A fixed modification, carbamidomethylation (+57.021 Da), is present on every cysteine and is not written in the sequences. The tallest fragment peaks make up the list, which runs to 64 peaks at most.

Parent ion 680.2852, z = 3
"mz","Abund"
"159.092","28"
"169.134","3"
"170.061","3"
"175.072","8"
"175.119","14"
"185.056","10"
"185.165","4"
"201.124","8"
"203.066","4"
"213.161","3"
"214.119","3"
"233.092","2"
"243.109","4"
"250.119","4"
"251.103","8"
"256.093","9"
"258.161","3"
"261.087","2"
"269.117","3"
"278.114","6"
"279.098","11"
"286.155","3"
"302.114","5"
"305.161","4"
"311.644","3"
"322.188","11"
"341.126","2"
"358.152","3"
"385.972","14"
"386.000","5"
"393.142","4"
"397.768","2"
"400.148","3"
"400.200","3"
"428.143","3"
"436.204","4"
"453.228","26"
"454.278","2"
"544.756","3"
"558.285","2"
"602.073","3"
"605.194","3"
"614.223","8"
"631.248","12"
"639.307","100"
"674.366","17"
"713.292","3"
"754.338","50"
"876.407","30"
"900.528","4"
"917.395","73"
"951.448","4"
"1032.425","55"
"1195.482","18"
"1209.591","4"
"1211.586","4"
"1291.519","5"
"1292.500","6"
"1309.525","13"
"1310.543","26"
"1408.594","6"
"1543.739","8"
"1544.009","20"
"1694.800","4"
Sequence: DSAGNWVNYDYDWMFR
Certainty: firm, 99%
PTMs: none
Elemental formula: C93H119N23O28S
Monoisotopic mass: 2037.8316 Da
Precursor error: +1.1 ppm
Intensity explained: 74%
Backbone bonds with an ion: 11 of 15
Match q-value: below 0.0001
Protein: glycerophosphodiester phosphodiesterase (glpQ, A0AAE6IW36)
Order not shown by the fragments: D1-S2, A3-W6
Interpreted peaks:
- imm W, 159.092
- a2, 175.072
- y1, 175.119
- b2-H2O, 185.056
- b2, 203.066
- int VN, 214.119
- int AGN, 243.109
- int NY-CO, 250.119
- int YD-CO, 251.103
- b3-H2O, 256.093
- int WV-CO, 258.161
- int NY, 278.114
- int YD, 279.098
- int WV, 286.155
- int DW, 302.114
- y2-NH3, 305.161
- y4-NH3^2+, 311.644
- y2, 322.188
- int GNW, 358.152
- int NYD, 393.142
- int NWV, 400.200
- b5-NH3, 428.143
- y3-NH3, 436.204
- y3, 453.228
- b6-NH3, 614.223
- b6, 631.248
- y4, 639.307
- b7-NH3, 713.292
- y5, 754.338
- y6, 917.395
- y7, 1032.425
- y8, 1195.482
- y9-H2O, 1291.519
- y9-NH3, 1292.500
- y9, 1309.525
- y10, 1408.594

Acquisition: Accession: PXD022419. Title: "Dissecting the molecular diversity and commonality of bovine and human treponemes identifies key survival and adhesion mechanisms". Sample conditions: organism: Treponema phagedenis; material: cell pellet. Cleavage enzyme: trypsin. Mass spectrometer used: Q Exactive.